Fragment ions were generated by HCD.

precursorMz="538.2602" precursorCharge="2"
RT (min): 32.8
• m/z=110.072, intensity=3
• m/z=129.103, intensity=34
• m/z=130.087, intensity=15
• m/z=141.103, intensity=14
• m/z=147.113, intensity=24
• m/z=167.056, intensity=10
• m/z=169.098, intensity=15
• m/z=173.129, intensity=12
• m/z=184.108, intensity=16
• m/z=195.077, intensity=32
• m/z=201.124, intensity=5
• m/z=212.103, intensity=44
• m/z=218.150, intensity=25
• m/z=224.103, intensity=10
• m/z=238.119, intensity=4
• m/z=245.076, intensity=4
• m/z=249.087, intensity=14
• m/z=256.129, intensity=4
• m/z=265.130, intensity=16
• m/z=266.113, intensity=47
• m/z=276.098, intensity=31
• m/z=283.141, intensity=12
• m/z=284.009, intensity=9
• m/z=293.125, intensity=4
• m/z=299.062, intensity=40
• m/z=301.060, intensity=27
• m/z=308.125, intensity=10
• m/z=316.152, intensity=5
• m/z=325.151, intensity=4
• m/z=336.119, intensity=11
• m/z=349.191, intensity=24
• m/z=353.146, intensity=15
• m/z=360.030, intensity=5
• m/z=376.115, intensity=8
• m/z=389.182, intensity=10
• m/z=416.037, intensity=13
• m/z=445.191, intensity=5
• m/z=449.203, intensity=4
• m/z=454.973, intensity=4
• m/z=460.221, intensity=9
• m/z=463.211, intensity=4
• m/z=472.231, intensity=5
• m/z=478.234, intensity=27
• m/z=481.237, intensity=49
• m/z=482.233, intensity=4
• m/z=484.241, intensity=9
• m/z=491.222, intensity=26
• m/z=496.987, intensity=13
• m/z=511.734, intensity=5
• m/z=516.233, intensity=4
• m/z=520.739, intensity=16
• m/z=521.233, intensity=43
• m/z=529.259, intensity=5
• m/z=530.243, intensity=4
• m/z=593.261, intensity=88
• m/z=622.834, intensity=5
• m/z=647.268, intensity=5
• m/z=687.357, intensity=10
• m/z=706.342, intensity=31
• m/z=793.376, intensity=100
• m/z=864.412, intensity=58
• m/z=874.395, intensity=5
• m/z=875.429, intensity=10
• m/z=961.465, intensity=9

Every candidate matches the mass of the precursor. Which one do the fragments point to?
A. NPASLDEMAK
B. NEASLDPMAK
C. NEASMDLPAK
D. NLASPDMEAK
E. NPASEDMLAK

Option A.

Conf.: very high, 99%
Ions assigned: {"793.376": "y7", "593.261": "y5", "864.412": "y8", "481.237": "y9++", "266.113": "b3-NH3", "212.103": "b2", "129.103": "y1-H2O", "195.077": "b2-NH3", "706.342": "y6", "478.234": "y4", "218.150": "y2", "349.191": "y3", "147.113": "y1", "184.108": "a2", "265.130": "b3-H2O", "130.087": "y1-NH3", "169.098": "internal PA", "353.146": "b4-NH3", "141.103": "internal PA-CO", "283.141": "b3", "961.465": "y9", "484.241": "internal PASLD", "460.221": "y4-H2O", "376.115": "internal DEM", "472.231": "y9-H2O++", "529.259": "p-H2O++", "445.191": "internal SLDE", "316.152": "internal SLD", "201.124": "y2-NH3", "245.076": "internal DE", "256.129": "internal PAS", "238.119": "internal PAS-H2O"}